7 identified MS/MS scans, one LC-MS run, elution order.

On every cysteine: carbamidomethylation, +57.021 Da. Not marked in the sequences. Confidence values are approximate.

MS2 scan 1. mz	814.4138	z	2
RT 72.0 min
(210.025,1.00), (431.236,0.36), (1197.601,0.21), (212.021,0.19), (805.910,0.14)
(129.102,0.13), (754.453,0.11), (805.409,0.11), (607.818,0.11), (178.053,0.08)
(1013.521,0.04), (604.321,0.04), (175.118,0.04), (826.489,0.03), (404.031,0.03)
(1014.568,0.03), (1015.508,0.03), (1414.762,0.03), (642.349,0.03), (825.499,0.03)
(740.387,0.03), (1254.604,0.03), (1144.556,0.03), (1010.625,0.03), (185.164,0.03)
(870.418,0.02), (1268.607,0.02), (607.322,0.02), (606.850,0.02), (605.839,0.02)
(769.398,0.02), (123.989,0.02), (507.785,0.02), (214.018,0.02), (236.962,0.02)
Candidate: MPVREGAEIVDAQGR [90%]
Modified residues: none | Molecular formula: C67H114N22O23S | Precursor mass error: -1.1 ppm | Intensity explained: 32% | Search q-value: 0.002
Interpreted peaks:
| m/z | ion |
|---|---|
| 175.118 | y1 |
| 431.236 | y4 |
| 740.387 | y14-NH3^2 |
| 805.409 | parent-H2O^2 |
| 805.910 | parent-NH3^2 |
| 870.418 | b8 |
| 1015.508 | y10 |
| 1144.556 | y11 |
| 1197.601 | b11 |
| 1268.607 | b12 |

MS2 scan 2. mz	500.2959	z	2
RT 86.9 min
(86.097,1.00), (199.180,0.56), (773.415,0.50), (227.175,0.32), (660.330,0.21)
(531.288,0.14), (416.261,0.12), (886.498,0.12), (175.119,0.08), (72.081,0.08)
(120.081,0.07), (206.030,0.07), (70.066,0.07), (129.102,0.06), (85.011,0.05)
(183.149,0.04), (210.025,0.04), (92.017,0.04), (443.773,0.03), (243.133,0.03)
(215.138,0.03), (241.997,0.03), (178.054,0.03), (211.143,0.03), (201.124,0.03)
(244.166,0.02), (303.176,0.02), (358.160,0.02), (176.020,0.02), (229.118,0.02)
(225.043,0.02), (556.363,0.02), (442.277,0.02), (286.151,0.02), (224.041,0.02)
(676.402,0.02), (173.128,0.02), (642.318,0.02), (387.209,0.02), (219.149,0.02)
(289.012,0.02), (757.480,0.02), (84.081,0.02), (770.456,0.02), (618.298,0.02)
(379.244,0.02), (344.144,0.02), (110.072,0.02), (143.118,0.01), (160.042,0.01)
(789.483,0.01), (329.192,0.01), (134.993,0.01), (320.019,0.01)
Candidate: ILLEDLQR [99%]
Modified residues: none | Molecular formula: C44H78N12O14 | Precursor mass error: +1.2 ppm | Intensity explained: 76% | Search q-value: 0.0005
Interpreted peaks:
| m/z | ion |
|---|---|
| 86.097 | imm L/I |
| 175.119 | y1 |
| 199.180 | a2 |
| 201.124 | internal DL-CO |
| 215.138 | internal LE-CO |
| 227.175 | b2 |
| 229.118 | internal DL |
| 243.133 | internal LE |
| 286.151 | y2-NH3 |
| 303.176 | y2 |
| 358.160 | internal LED |
| 387.209 | y6^2 |
| 416.261 | y3 |
| 531.288 | y4 |
| 642.318 | y5-H2O |
| 660.330 | y5 |
| 773.415 | y6 |
| 886.498 | y7 |

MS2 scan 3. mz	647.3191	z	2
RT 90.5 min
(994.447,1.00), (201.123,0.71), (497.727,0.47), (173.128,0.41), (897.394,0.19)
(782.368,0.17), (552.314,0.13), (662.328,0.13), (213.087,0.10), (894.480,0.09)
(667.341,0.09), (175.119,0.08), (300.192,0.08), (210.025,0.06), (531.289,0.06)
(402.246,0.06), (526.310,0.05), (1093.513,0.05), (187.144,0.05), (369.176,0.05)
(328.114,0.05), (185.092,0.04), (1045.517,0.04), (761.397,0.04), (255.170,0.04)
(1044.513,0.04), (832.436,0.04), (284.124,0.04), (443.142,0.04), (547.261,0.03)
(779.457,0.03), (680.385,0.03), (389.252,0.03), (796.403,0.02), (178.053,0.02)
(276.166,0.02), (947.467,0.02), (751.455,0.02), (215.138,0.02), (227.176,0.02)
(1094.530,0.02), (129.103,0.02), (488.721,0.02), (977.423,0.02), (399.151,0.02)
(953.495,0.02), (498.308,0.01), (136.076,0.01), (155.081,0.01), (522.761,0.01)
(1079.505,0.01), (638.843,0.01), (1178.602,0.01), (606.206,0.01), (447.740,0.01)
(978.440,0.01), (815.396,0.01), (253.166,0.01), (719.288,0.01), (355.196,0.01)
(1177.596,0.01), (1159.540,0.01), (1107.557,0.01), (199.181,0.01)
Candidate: SLVPDDDYLTR [99%]
Modified residues: none | Molecular formula: C56H88N14O21 | Precursor mass error: -0.9 ppm | Intensity explained: 77% | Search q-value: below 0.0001
Interpreted peaks:
| m/z | ion |
|---|---|
| 136.076 | imm Y |
| 173.128 | a2 |
| 175.119 | y1 |
| 185.092 | internal PD-CO |
| 187.144 | internal LT-CO |
| 201.123 | b2 |
| 213.087 | internal PD |
| 215.138 | internal LT |
| 276.166 | y2 |
| 300.192 | b3 |
| 328.114 | internal PDD |
| 389.252 | y3 |
| 443.142 | internal PDDD |
| 488.721 | y8-H2O^2 |
| 497.727 | y8^2 |
| 547.261 | y9^2 |
| 552.314 | y4 |
| 606.206 | internal PDDDY |
| 667.341 | y5 |
| 719.288 | internal PDDDYL |
| 782.368 | y6 |
| 897.394 | y7 |
| 977.423 | y8-NH3 |
| 994.447 | y8 |
| 1093.513 | y9 |
Probable second peptide in the scan: LRQQPGVDPDAVMEGVAR (3+), giving y4 402.246, b4 526.310, y5 531.289, y6 662.328, b6 680.385, y7 761.397, b7 779.457, y8 832.436, b8 894.480, y9 947.467, y10 1044.513, y11 1159.540, b11 1177.596

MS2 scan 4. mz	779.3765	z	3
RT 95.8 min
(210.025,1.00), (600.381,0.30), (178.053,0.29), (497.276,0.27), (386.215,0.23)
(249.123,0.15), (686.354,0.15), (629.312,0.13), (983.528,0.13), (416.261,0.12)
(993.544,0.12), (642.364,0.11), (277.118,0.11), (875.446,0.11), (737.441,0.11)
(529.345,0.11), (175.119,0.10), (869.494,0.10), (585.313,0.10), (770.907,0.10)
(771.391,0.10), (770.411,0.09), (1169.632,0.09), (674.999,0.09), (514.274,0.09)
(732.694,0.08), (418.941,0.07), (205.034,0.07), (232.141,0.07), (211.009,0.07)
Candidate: AATDDLGNHALMTCQHAIALGR [90%]
Modified residues: only the fixed ones | Molecular formula: C96H158N32O32S2 | Precursor mass error: -3.6 ppm | Intensity explained: 20% | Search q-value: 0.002
Interpreted peaks:
| m/z | ion |
|---|---|
| 175.119 | y1 |
| 232.141 | y2 |
| 416.261 | y4 |
| 529.345 | y5 |
| 600.381 | y6 |
| 629.312 | y11^2 |
| 737.441 | y7 |

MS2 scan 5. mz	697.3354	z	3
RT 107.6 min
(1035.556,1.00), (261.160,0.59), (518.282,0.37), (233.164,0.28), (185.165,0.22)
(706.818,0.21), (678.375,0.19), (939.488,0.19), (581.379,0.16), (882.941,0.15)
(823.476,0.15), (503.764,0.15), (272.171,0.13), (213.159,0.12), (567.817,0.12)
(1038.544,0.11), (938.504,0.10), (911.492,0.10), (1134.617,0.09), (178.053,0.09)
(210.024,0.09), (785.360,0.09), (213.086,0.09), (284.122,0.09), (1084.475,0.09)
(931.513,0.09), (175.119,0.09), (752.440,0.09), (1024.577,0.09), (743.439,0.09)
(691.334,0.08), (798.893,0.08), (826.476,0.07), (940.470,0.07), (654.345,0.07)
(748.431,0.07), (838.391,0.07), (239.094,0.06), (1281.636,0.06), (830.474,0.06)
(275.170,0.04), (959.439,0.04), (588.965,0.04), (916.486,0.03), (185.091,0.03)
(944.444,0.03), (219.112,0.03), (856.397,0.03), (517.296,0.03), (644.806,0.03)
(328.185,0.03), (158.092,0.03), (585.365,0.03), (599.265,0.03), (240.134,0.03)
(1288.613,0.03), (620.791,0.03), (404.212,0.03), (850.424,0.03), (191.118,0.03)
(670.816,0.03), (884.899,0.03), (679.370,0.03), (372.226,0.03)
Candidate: SGNRNNAAPSDRGDWIGFR [90%]
Modified residues: none | Molecular formula: C87H132N32O29 | Precursor mass error: +0.3 ppm | Intensity explained: 17% | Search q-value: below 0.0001
Interpreted peaks:
| m/z | ion |
|---|---|
| 158.092 | y1-NH3 |
| 175.119 | y1 |
| 503.764 | y8^2 |
| 620.791 | b12^2 |
| 644.806 | y11-NH3^2 |
| 678.375 | y5 |
| 691.334 | parent-H2O^3 |
| 706.818 | b14^2 |
| 785.360 | b8 |
| 838.391 | y15^2 |
| 850.424 | y7 |
| 856.397 | b16^2 |
| 884.899 | b17^2 |
| 1084.475 | b11 |
| 1288.613 | y11-NH3 |

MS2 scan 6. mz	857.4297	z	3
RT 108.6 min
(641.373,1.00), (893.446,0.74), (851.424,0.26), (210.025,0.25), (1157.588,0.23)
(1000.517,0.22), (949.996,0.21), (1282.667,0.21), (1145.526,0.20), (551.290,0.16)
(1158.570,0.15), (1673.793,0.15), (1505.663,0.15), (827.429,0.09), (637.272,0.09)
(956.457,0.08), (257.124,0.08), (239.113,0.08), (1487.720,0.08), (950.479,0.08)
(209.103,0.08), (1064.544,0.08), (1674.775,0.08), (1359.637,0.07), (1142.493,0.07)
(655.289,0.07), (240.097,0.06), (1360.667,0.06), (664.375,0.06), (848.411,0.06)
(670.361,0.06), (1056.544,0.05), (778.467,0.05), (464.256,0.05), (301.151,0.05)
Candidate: QQWQTLPFSDRQIDADPQLQR [90%]
Modified residues: none | Molecular formula: C112H172N34O36 | Precursor mass error: -0.0 ppm | Intensity explained: 60% | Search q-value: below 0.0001
Interpreted peaks:
| m/z | ion |
|---|---|
| 239.113 | b2-H2O |
| 240.097 | b2-NH3 |
| 257.124 | b2 |
| 641.373 | y5 |
| 655.289 | b5-NH3 |
| 670.361 | y11^2 |
| 827.429 | y7 |
| 851.424 | parent-H2O^3 |
| 893.446 | y15^2 |
| 949.996 | y16^2 |
| 956.457 | b16-H2O^2 |
| 1000.517 | y17^2 |
| 1064.544 | y18^2 |
| 1157.588 | y19^2 |

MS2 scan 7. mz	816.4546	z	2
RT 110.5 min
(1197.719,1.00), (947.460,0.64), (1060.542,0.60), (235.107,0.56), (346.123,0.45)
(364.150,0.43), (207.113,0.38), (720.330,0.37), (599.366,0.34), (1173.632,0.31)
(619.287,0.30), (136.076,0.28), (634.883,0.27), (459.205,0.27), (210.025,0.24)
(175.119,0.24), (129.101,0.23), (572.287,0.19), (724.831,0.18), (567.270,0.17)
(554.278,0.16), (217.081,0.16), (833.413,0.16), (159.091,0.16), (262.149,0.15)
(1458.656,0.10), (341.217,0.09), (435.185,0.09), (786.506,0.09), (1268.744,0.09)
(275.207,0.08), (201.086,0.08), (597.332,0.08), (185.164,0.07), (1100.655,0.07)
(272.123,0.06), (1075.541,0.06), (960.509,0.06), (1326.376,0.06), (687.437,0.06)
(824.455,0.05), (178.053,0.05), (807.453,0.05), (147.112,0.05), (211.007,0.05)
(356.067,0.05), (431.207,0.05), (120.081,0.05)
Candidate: YAEAPSNIVEALVKK [99%]
Modified residues: none | Molecular formula: C74H122N18O23 | Precursor mass error: +1.0 ppm | Intensity explained: 42% | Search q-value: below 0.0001
Interpreted peaks:
| m/z | ion |
|---|---|
| 129.101 | y1-H2O |
| 136.076 | imm Y |
| 147.112 | y1 |
| 207.113 | a2 |
| 235.107 | b2 |
| 272.123 | internal AEA |
| 275.207 | y2 |
| 364.150 | b3 |
| 435.185 | b4 |
| 599.366 | y11^2 |
| 634.883 | y12^2 |
| 687.437 | y6 |
| 786.506 | y7 |
| 807.453 | parent-H2O^2 |
| 1100.655 | y10 |
| 1197.719 | y11 |
| 1268.744 | y12 |
Probable second peptide in the scan: SEEILINITPMESR (2+), giving y1 175.119, b2 217.081, y2 262.149, b3 346.123, b4 459.205, b5 572.287, y5 619.287, y6 720.330, y7 833.413, y8 947.460, y9 1060.542, y10 1173.632

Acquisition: The sample under study is from Pseudomonas aeruginosa PAO1. Sample conditions: strain: PAO1; material: cell lysate; medium: iron-starvation medium. Digestion: trypsin. Data were collected on Q Exactive.